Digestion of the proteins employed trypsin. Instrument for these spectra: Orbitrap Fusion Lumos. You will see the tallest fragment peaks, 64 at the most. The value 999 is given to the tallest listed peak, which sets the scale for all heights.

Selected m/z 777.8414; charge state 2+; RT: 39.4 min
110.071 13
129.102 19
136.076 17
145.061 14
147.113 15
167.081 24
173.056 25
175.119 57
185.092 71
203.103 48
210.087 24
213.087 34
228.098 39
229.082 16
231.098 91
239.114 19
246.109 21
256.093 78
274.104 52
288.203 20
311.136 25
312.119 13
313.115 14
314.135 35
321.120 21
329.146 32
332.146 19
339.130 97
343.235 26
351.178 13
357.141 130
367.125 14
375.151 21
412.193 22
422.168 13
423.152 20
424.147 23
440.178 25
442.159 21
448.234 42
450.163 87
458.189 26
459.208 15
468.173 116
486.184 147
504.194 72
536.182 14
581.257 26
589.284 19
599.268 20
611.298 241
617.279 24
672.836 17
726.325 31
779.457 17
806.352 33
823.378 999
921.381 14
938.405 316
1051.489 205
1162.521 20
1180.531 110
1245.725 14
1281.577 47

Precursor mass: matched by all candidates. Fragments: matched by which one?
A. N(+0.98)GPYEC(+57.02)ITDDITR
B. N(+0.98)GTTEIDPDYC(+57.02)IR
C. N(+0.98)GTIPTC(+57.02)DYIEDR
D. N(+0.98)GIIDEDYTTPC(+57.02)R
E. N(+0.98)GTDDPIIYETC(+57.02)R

B
Matching b and y ions: 2 for A, 16 for B, 4 for C, 3 for D and 4 for E.

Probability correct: 0.99
Annotated peaks:
immonium Y: 136.076
a(2): 145.061
b(2): 173.056
y(1): 175.119
internal-DP-CO: 185.092
internal-TT: 203.103
internal-DP: 213.087
internal-TE: 231.098
a(3): 246.109
b(3)-H2O: 256.093
b(3): 274.104
y(2): 288.203
internal-TTE-H2O: 314.135
internal-TTE: 332.146
b(4)-H2O: 357.141
b(4): 375.151
y(6)++: 412.193
y(3): 448.234
internal-TEID: 459.208
b(5)-H2O: 486.184
b(5): 504.194
internal-PDYC(+57.02): 536.182
a(6): 589.284
b(6)-H2O: 599.268
y(4): 611.298
b(6): 617.279
y(5): 726.325
y(6)-NH3: 806.352
y(6): 823.378
y(7)-NH3: 921.381
y(7): 938.405
y(8): 1051.489
y(9)-H2O: 1162.521
y(9): 1180.531
y(10): 1281.577